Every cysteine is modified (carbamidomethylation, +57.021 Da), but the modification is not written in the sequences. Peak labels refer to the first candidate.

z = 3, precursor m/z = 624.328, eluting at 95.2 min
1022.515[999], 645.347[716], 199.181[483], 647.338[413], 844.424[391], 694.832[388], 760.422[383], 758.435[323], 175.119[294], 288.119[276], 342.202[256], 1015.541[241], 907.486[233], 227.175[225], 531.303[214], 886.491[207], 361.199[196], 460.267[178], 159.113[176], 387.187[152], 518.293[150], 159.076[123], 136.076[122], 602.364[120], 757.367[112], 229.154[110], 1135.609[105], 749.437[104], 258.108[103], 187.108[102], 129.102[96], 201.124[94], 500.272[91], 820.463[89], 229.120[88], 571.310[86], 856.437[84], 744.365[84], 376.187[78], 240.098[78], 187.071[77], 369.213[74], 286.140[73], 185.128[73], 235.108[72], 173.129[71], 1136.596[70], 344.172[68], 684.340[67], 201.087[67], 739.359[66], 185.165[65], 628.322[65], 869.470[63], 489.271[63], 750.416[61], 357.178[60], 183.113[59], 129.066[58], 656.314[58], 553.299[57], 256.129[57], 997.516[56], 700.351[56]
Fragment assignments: 159.076 -> b2; 175.119 -> y1; 240.098 -> internal AEG-H2O; 258.108 -> internal AEG; 286.140 -> internal GEV; 288.119 -> b3; 342.202 -> internal EVL; 344.172 -> y2-NH3; 357.178 -> internal VEQ; 361.199 -> y2; 387.187 -> b4; 460.267 -> y3; 500.272 -> b5; 531.303 -> y4; 553.299 -> b6-H2O; 571.310 -> b6; 628.322 -> y5-NH3; 645.347 -> y5; 700.351 -> b7; 739.359 -> b8-H2O; 757.367 -> b8; 758.435 -> y6; 856.437 -> b9; 869.470 -> y7-NH3; 886.491 -> y7; 997.516 -> y8-H2O; 1015.541 -> y8
Match: TGEVLAEGVEQINAVWR
Assignment confidence: confident
Formula: C82H131N23O27
Calculated monoisotopic mass: 1869.9585 Da
Matched intensity: 42%
Bonds covered: 15 of 16
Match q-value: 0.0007
Precursor neutral mass: 1869.962 Da
Residues whose order the peaks leave open: T1-G2

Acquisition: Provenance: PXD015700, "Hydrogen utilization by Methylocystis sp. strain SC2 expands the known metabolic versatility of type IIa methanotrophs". The sample material stems from Methylocystis hydrogenophila. Conditions of this sample: strain: SC2; material: cells. Digestion was done with trypsin. Instrument = Q Exactive.